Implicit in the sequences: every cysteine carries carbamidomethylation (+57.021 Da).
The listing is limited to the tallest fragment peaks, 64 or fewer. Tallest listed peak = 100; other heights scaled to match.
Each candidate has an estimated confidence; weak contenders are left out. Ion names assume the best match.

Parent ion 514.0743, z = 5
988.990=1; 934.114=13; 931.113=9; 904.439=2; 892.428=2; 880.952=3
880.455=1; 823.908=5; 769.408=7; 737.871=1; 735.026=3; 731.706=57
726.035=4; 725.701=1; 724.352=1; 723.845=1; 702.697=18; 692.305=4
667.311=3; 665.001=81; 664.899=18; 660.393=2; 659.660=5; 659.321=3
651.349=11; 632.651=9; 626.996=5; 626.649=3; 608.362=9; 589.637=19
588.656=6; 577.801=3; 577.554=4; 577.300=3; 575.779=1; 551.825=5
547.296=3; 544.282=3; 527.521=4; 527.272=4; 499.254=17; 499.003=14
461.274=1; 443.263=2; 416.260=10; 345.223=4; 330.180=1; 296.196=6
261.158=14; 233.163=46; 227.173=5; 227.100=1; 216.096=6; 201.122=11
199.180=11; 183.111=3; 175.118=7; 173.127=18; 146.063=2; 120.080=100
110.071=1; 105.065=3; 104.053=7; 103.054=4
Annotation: 175.118 is y1 +R, 345.223 is y3 +AV, 416.260 is y4 +A, 547.296 is y5 +M, 651.349 is y12++, 589.637 is y16+++, 632.651 is y17+++ +E, 665.001 is y18+++ +P, 702.697 is y19+++ +L, 731.706 is y20+++ +S, 769.408 is y21+++ +L, 261.158 is b2 +FL, 461.274 is b4 +LS, 443.263 is b4-H2O, 880.455 is b16-H2O++, 880.952 is b16-NH3++, 233.163 is a2, 173.127 is int LS-CO, 183.111 is int LS-H2O, 199.180 is int LL-CO, 201.122 is int LS, 227.100 is int PE, 227.173 is int LL, 692.305 is int PEHRGD, 104.053 is imm M, 110.071 is imm H, 120.080 is imm F
Candidate sequences:
* FLLSLPEHRGDAAVRDELMAAVR (99%)
Formula: C112H184N34O33S | Calculated mass: 2565.3486 Da | Bonds covered: 11 of 22 | Protein: 26S proteasome non-ATPase regulatory subunit 6 (PSMD6, Q15008)

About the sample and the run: The sample was prepared from Homo sapiens. Recorded for this sample: extract: whole proteome; method: triplex SILAC (light/medium/heavy), basic reversed-phase fractionation, Q Exactive; silac mix: light lenalidomide 1 uM, medium lenalidomide 10 uM, heavy DMSO; fraction: 23. For digestion, trypsin was used. Fragmentation was carried out by HCD.